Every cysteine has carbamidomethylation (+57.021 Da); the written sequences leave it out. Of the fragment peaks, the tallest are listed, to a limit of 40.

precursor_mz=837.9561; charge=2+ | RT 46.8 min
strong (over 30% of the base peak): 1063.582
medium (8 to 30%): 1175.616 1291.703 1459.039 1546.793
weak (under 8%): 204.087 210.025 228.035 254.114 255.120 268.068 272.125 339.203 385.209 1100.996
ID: EAAIVQPFANTLTTAK [60%]
Marked peaks:
- y10, 1063.582
- b3, 272.125
- b4, 385.209
- b3-H2O, 254.114

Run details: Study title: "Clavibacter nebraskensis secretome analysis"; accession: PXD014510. The sample originates from Clavibacter nebraskensis NCPPB 2581. The digestion used trypsin. MS used: Q Exactive.